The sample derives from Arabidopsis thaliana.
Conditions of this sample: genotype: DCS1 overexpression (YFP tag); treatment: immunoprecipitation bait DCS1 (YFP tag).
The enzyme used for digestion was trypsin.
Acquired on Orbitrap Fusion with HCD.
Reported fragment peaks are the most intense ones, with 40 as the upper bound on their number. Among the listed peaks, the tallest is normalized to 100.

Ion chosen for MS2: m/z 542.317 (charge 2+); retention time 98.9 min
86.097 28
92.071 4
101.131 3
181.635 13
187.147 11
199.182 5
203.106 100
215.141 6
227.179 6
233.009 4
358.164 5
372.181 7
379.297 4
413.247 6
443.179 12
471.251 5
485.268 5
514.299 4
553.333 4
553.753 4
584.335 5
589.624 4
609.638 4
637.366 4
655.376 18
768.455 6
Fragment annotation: 203.11 y2, 227.18 b2, 485.27 b4, 584.34 b5, 655.38 b6, 768.46 b7, 637.37 b6-H2O, 199.18 a2, 358.16 internal-EEV, 372.18 internal-LEE, 413.25 internal-EVAI, 471.25 internal-LEEV, 86.10 imm(L/I)
First choice: ILEEVAIIPS
Match confidence: 99%
Modifications: none; Elemental formula: C50H86N10O16; Calculated mass: 1082.6223 Da; Share of listed intensity explained: 72%; Cleavages seen: 6 of 9; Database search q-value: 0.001; Precursor neutral mass: 1082.619 Da; Specificity: one end was not made by the enzyme